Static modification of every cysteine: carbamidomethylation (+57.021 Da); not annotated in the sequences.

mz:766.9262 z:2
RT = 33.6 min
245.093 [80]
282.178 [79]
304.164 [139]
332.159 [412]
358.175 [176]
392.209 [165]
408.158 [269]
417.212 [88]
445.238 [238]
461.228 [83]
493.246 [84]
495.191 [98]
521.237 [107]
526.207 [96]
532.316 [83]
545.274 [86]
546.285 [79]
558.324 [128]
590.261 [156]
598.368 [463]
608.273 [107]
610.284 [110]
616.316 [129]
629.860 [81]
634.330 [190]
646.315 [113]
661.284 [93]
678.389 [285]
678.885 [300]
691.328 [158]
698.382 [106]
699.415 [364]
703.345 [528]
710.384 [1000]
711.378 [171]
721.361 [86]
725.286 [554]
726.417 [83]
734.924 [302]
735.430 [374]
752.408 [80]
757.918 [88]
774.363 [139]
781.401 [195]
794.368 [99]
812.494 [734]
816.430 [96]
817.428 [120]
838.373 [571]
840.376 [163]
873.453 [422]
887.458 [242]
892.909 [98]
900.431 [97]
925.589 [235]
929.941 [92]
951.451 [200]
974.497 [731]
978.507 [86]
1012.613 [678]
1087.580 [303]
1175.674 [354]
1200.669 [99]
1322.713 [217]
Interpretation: IPM[Oxidation]YSIITPNVLR (secure, 99%)
Modified residues: oxidation on M3; Precursor mass error: -3.5 ppm; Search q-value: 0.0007; Taxon: Mus musculus; Residues whose order the peaks leave open: P9-R13
Ions assigned: 358.18 b3+, 408.16 internal PM[Oxidation]Y, 493.25 a4+, 495.19 internal PM[Oxidation]YS, 521.24 b4+, 590.26 b5-H2O+, 598.37 y5+, 608.27 b5+, 678.39 y12-CH4SO++, 678.89 y12-CH4SO++ 13C, 699.42 y6+, 703.35 b6-H2O+, 710.38 y12++, 721.36 b6+, 734.92 prec-CH4SO++, 735.43 prec-CH4SO++ 13C, 757.92 prec-H2O++, 812.49 y7+, 816.43 b7-H2O+, 925.59 y8+, 1012.61 y9+, 1175.67 y10+, 1322.71 y11+

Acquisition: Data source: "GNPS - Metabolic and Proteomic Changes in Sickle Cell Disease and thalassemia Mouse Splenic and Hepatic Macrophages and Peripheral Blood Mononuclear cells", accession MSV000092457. Source organism: Mus musculus. Recorded for this sample: material: spleen macrophages; health: beta-thalassemia; genotype: Hbbth3/+ (heterozygous beta1/beta2 globin deletion). Cleavage enzyme: trypsin. MS used: timsTOF Pro 2.